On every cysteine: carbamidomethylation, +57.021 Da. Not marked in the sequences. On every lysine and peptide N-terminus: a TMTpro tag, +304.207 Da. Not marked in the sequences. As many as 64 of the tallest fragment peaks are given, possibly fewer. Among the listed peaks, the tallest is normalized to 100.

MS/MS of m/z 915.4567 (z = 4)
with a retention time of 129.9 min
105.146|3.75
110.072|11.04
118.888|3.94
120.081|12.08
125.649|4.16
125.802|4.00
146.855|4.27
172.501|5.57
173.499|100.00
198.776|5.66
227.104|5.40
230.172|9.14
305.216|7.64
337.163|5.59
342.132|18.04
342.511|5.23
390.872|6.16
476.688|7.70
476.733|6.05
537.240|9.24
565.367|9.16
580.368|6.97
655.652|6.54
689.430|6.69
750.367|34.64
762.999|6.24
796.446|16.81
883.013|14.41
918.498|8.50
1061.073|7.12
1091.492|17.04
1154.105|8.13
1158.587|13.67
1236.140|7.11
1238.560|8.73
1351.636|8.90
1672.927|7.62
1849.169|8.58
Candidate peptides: {"NDDTPEDFLTDQQDEKPEHSEEK": "90%"}
Mods: only the fixed ones; Elemental formula: C137[13C]21H243N33[15N]6O59; Calculated mass: 3657.7740 Da; Intensity explained: 35%; Bonds covered: 7 of 22; Protein: Surfeit locus protein 2 (Surf2, P09926); Neutral mass: 3657.798 Da; Residues the ladder does not order: N1-T4, P5-D7, T10-Q13, D14-H19, S20-E21, E22-K23
Peak annotations: 110.072 immonium H, 120.081 immonium F, 305.216 cleaved tag, 342.132 PED internal, 580.368 y2, 750.367 b4, 796.446 y4, 918.498 y10++, 1091.492 b7, 1238.560 b8, 1351.636 b9

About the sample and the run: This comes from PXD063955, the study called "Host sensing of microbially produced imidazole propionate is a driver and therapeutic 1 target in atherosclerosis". The sample was obtained from Mus musculus. Digestion was done with trypsin. Spectra were recorded on Orbitrap Fusion using HCD fragmentation.